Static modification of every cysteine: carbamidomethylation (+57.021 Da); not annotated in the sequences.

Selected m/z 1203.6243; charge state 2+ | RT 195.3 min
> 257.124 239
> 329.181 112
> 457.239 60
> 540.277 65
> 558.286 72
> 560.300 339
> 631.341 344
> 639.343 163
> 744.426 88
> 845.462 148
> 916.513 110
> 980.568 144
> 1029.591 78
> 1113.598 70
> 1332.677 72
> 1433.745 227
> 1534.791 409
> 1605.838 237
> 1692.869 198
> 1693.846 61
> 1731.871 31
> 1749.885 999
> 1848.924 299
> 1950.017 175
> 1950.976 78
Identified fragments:
  560.30 y5
  631.34 y6 +A
  744.43 y7 +L
  845.46 y8 +T
  916.51 y9 +A
  1029.59 y10 +L
  1332.68 y13 +SSE
  1433.75 y14 +T
  1534.79 y15 +T
  1605.84 y16 +A
  1692.87 y17 +S
  1749.89 y18 +G
  1848.92 y19 +V
  1950.02 y20 +T
  329.18 b3 +TVQ
  457.24 b4 +Q
  558.29 b5 +T
  1731.87 y18-H2O
  540.28 b5-H2O
  639.34 b6-H2O
  257.12 internal QQ
Best match: TVQQTVGSATTSSELATLAGELNK, probability 99%
Modified residues: none
Mass error: +2.3 ppm
Share of listed intensity explained: 93%
Cleavages seen: 15 of 23
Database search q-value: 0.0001
Species: Pseudomonas putida
Neutral mass: 2405.234 Da

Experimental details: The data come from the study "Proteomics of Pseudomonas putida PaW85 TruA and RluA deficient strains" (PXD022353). The origin of the sample is Pseudomonas putida KT2440. enzyme=trypsin. Spectra were acquired on LTQ Orbitrap XL.